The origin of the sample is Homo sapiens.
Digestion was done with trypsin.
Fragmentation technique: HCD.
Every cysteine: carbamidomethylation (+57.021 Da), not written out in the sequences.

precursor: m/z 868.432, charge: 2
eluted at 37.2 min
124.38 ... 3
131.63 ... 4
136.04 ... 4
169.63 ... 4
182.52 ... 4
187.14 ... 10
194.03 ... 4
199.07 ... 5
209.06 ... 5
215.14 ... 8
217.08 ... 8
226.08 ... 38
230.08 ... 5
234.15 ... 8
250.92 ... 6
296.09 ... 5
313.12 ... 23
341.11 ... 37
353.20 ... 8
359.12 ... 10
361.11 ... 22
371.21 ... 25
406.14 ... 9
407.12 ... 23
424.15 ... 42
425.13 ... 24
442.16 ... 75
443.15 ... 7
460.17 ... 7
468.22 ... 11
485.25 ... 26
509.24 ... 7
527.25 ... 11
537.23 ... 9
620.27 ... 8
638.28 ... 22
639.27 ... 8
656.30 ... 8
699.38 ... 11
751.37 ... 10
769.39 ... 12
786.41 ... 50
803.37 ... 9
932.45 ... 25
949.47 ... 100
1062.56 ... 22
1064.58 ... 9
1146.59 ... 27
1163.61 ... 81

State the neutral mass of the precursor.
Taking the proton mass 1.00728 off the m/z and then multiplying by 2 gives 1734.849 Da.

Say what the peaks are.
234.15 y2+, 371.21 y3+, 485.25 y4+, 699.38 y6+, 786.41 y7+, 949.47 y8+, 1062.56 y9+, 1163.61 y10+, 359.12 b3+, 460.17 b4+, 353.20 y3-H2O+, 468.22 y4-NH3+, 769.39 y7-NH3+, 1146.59 y10-NH3+, 226.08 b2-H2O+, 341.11 b3-H2O+, 442.16 b4-H2O+, 443.15 b4-NH3+, 656.30 b6-H2O+, 187.14 internal TI-CO, 199.07 internal DT-H2O, 215.14 internal TI, 217.08 internal DT, 230.08 internal ND

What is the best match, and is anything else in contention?
- ENDTITIYSTINHSK: secure, 99%

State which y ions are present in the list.
y2, y3, y4, y6, y7, y8, y9 and y10.

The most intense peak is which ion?
The ion observed at m/z 949.47 is y8+. It represents the last 8 residues (YSTINHSK), charge 1+.

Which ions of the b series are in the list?
b3 and b4.

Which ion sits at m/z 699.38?
m/z 699.38, ion y6+, the last 6 residues (TINHSK), charge 1+.